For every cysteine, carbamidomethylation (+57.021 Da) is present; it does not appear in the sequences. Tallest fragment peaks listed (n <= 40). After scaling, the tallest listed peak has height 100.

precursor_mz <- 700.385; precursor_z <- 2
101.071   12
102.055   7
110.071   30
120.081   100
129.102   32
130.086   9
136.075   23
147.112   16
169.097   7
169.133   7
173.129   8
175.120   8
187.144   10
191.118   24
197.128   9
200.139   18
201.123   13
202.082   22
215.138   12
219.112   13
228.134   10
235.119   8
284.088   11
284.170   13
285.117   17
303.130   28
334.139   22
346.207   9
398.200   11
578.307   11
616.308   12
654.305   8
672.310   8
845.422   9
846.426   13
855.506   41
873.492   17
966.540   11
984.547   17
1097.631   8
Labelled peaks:
ion	m/z
y1	147.112
y2	284.170
y7	855.506
y8	984.547
y9	1097.631
b2	202.082
b3	303.130
y1-H2O	129.102
y1-NH3	130.086
y8-H2O	966.540
b3-H2O	285.117
b4-H2O	398.200
int TI-CO	187.144
int TI-H2O	197.128
int TI	215.138
E immonium	102.055
H immonium	110.071
F immonium	120.081
ID: SNTIEPLTLFHK
Confidence: 99%
Mods: none
Protein's organism: Homo sapiens
Termini: one end was not made by the enzyme
Residues the ladder does not order: S1-N2, P6-F10

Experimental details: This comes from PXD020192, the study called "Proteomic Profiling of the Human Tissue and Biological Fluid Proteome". Sample from Homo sapiens. Sample conditions: material: medulla oblongata; clinical group: normal. Proteins were subjected to digestion with trypsin. Acquired on Q Exactive HF with HCD.